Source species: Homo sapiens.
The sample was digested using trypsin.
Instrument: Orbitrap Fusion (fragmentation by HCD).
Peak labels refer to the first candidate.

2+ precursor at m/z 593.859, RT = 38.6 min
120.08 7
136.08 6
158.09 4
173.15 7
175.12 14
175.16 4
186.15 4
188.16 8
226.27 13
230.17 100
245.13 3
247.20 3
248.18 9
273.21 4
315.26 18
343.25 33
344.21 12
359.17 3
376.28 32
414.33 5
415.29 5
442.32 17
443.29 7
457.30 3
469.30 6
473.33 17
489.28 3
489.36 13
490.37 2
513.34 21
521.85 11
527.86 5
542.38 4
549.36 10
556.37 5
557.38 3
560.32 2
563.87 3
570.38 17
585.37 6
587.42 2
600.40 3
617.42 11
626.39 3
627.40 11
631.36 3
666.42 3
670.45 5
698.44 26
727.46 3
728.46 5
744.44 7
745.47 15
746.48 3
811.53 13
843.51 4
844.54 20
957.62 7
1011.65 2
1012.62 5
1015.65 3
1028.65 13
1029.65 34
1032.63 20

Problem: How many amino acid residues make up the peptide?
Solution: 9 residues in total.

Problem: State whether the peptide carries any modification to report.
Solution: Yes, it carries a TMT 6/10/11-plex tag on the N-terminus.

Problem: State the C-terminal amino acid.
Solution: Arginine, R.

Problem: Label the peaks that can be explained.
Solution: 175.12 (y1), 489.28 (y4), 560.32 (y5), 631.36 (y6), 744.44 (y7), 843.51 (y8), 344.21 (b1), 443.29 (b2), 556.37 (b3), 627.40 (b4), 698.44 (b5), 811.53 (b6), 158.09 (y1-NH3), 245.13 (y2-NH3), 359.17 (y3-NH3), 415.29 (a2), 670.45 (a5), 230.17 (whole tag)

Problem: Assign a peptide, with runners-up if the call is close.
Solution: [TMT6plex]-NVIAALNSR (99%)

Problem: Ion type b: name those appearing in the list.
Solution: b1, b2, b3, b4, b5 and b6.